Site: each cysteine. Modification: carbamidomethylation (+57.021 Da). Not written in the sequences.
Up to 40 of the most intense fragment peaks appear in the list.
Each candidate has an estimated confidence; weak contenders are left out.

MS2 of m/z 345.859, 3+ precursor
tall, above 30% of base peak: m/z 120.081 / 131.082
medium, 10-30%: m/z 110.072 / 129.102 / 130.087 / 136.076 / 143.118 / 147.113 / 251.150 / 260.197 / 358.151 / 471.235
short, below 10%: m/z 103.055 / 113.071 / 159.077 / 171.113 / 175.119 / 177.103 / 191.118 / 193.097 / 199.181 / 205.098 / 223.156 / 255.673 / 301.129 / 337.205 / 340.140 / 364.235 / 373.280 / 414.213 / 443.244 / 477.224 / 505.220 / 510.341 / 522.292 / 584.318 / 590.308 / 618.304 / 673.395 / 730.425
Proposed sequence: SAFGYHLIK - very strong, 99%
Mods: none | Chemical formula: C50H74N12O12 | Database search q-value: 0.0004 | Order taken from the database: S1-A2
Labelled peaks: {"147.113": "y1", "260.197": "y2", "373.280": "y3", "510.341": "y4", "255.673": "y4^2", "337.205": "y5^2", "730.425": "y6", "159.077": "b2", "129.102": "y1-H2O", "130.087": "y1-NH3", "131.082": "a2", "177.103": "internal-FG-CO", "205.098": "internal-FG", "223.156": "internal-HL-CO", "251.150": "internal-HL", "301.129": "internal-YH", "358.151": "internal-GYH", "364.235": "internal-HLI", "414.213": "internal-YHL", "471.235": "internal-GYHL", "505.220": "internal-FGYH", "110.072": "Imm-H", "120.081": "Imm-F", "136.076": "Imm-Y"}

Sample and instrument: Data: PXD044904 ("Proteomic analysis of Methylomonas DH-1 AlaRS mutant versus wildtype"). Origin (species): Methylomonas sp. Recorded for this sample: strain: DH-1; material: cells; medium: nitrate mineral salts medium with 20% methane. Digestion: trypsin. The measurements used Q Exactive Plus as the mass spectrometer and HCD for fragmentation.